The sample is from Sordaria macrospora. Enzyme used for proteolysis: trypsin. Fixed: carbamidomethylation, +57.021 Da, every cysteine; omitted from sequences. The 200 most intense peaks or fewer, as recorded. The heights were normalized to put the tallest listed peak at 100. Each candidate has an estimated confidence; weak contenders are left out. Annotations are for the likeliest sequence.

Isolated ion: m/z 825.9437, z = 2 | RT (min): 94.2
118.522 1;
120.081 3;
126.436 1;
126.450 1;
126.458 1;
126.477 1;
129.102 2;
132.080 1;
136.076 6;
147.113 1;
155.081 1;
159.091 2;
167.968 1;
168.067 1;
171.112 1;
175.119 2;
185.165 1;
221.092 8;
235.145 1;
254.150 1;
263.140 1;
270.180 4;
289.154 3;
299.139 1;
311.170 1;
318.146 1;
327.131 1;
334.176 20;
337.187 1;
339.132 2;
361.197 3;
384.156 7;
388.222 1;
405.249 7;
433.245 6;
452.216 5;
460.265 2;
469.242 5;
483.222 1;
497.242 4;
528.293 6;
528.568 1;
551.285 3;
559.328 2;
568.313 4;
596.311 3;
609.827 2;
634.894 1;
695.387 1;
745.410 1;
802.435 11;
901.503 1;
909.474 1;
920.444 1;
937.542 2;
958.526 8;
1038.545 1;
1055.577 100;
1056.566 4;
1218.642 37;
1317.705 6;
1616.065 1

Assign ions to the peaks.
* 175.119 = y1 +R
* 361.197 = y2 +W
* 460.265 = y3 +V
* 745.410 = y5 +WV
* 802.435 = y6 +G
* 901.503 = y7 +V
* 958.526 = y8 +G
* 1055.577 = y9 +P
* 528.293 = y9^2
* 1218.642 = y10 +Y
* 609.827 = y10^2
* 1317.705 = y11 +V
* 221.092 = b2 +YG
* 334.176 = b3 +L
* 433.245 = b4 +V
* 596.311 = b5 +Y
* 1038.545 = y9-NH3
* 405.249 = a4
* 568.313 = a5
* 155.081 = internal-PG
* 171.112 = internal-GL
* 235.145 = internal-VY-CO
* 254.150 = internal-PGV
* 263.140 = internal-VY
* 270.180 = internal-GLV
* 311.170 = internal-PGVG
* 318.146 = internal-YPG
* 136.076 = Imm-Y
* 159.091 = Imm-W

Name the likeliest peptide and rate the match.
YGLVYPGVGWVVWR
Estimated confidence: 99%
Also possible: n/a

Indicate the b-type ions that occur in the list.
b2, b3, b4 and b5.

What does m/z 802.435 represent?
It is y6 at m/z 802.435: the last 6 residues (GWVVWR), charge 1+.